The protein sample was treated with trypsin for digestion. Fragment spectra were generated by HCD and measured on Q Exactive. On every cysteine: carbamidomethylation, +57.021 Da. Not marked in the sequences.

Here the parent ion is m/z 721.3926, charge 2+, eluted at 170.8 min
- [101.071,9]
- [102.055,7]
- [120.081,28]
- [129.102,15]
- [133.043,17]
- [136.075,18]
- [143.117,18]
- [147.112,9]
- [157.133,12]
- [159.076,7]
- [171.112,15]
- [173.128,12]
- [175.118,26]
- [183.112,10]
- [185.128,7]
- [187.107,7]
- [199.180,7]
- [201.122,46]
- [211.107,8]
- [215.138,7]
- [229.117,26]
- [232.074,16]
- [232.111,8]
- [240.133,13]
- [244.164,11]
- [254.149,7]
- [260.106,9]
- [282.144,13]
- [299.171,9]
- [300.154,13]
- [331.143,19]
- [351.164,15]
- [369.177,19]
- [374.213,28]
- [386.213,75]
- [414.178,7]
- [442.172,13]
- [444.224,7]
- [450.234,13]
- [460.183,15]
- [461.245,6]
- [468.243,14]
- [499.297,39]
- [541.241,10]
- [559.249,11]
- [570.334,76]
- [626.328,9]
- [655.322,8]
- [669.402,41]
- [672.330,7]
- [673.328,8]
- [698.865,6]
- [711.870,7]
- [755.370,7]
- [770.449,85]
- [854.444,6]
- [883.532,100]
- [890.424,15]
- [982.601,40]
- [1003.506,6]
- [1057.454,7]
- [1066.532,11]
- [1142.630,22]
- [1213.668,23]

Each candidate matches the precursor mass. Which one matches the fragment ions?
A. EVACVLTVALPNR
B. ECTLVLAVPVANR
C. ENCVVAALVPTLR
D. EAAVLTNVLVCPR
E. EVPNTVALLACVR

EVACVLTVALPNR, candidate A. The number of matched b and y ions is 15 for A, 1 for B, 1 for C, 1 for D and 3 for E.

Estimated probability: 99%
Assignments: 175.12 (y1), 386.21 (y3), 499.30 (y4), 570.33 (y5), 669.40 (y6), 770.45 (y7), 883.53 (y8), 982.60 (y9), 1142.63 (y10), 1213.67 (y11), 229.12 (b2), 300.15 (b3), 460.18 (b4), 559.25 (b5), 672.33 (b6), 211.11 (b2-H2O), 282.14 (b3-H2O), 442.17 (b4-H2O), 541.24 (b5-H2O), 755.37 (b7-H2O), 854.44 (b8-H2O), 102.06 (a1), 201.12 (a2), 143.12 (int. VA-CO), 157.13 (int. AL-CO), 171.11 (int. VA), 185.13 (int. AL), 215.14 (int. LT), 232.07 (int. AC), 232.11 (int. CV-CO), 260.11 (int. CV), 331.14 (int. VAC), 444.22 (int. ACVL), 133.04 (C(cam) immonium)